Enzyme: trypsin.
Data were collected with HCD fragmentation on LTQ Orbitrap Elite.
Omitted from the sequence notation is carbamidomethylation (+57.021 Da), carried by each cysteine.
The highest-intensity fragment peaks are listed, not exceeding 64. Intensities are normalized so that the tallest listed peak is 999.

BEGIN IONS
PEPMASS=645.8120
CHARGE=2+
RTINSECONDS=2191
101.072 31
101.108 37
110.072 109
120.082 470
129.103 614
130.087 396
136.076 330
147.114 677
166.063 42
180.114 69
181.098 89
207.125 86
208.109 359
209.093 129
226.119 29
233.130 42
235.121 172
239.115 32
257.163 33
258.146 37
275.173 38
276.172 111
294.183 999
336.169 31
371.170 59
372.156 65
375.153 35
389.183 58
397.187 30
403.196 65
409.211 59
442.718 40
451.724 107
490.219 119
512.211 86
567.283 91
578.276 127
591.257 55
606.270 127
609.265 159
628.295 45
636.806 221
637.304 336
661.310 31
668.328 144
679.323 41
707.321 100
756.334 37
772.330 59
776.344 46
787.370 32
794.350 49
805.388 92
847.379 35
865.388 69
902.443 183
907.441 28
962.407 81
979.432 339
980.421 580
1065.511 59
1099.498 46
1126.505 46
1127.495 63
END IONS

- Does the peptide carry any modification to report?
  No reportable modification.

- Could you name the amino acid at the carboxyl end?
  The residue is lysine (K).

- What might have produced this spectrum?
  - QPYPHTSADFK (99%)

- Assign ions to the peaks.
  147.114 is y1, 294.183 is y2, 409.211 is y3, 567.283 is y5, 668.328 is y6, 805.388 is y7, 403.196 is y7^2, 902.443 is y8, 451.724 is y8^2, 1065.511 is y9, 226.119 is b2, 389.183 is b3, 129.103 is y1-18, 130.087 is y1-17, 276.172 is y2-18, 787.370 is y7-18, 442.718 is y8-18^2, 208.109 is b2-18, 209.093 is b2-17, 371.170 is b3-18, 372.156 is b3-17, 606.270 is b5-17, 707.321 is b6-17, 794.350 is b7-17, 397.187 is b7-18^2, 865.388 is b8-17, 979.432 is b9-18, 980.421 is b9-17, 490.219 is b9-18^2, 1126.505 is b10-18, 101.072 is a1, 636.806 is p-18^2, 637.304 is p-17^2, 207.125 is PH-28 internal, 235.121 is PH internal, 239.115 is HT internal, 336.169 is PHT internal, 375.153 is TSAD internal, 609.265 is PHTSAD internal, 101.108 is immonium K, 110.072 is immonium H, 120.082 is immonium F, 136.076 is immonium Y

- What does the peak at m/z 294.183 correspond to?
  For m/z 294.183, the assignment is y2: the last 2 residues (FK), charge 1+.

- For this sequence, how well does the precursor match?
  +4.2 ppm, based on a calculated m/z of 645.8093.

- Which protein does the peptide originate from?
  Acetyl-CoA hydrolase (ACH1, P83773), residues 200 to 210.

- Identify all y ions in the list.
  y1, y2, y3, y5, y6, y7, y8 and y9.